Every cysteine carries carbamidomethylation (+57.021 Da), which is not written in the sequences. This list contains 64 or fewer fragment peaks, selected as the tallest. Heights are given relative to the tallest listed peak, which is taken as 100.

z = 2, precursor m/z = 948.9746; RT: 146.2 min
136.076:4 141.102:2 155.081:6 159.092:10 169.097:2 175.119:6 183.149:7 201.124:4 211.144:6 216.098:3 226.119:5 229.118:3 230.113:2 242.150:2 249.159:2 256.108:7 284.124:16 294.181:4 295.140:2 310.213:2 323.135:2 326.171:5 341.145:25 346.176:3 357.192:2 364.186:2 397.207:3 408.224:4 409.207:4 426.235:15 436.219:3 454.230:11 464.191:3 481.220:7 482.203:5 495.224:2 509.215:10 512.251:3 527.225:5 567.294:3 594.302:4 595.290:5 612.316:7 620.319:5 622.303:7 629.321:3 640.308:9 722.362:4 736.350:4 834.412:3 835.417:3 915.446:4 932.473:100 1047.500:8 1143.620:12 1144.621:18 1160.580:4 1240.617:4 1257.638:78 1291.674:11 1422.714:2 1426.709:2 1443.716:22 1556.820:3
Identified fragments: 175.119 y1, 622.303 y5, 736.350 y6, 835.417 y7, 932.473 y8, 1047.500 y9, 1160.580 y10, 1257.638 y11, 629.321 y11²⁺, 1443.716 y12, 722.362 y12²⁺, 155.081 b2, 226.119 b3, 341.145 b4, 454.230 b5, 640.308 b6, 915.446 y8-NH3, 1240.617 y11-NH3, 620.319 y11-H2O²⁺, 323.135 b4-H2O, 436.219 b5-H2O, 426.235 a5, 612.316 a6, 141.102 int PA-CO, 169.097 int PA, 183.149 int PL-CO, 201.124 int DI-CO, 211.144 int PL, 229.118 int DI, 284.124 int PAD, 326.171 int PLD, 397.207 int PADI, 512.251 int DIWP, 159.092 Imm-W
Best candidate: GPADIWPLDPVNGGWFR
Confidence: 0.99
Next best: none close
PTMs: none | Chemical formula: C90H125N23O23 | Theoretical neutral mass: 1895.9319 Da | Error: +1.5 ppm | Explained intensity: 74% | Neutral mass: 1895.935 Da

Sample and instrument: The sample was sourced from Dicentrarchus labrax. The proteins were cleaved with trypsin. Acquisition instrument: Q Exactive.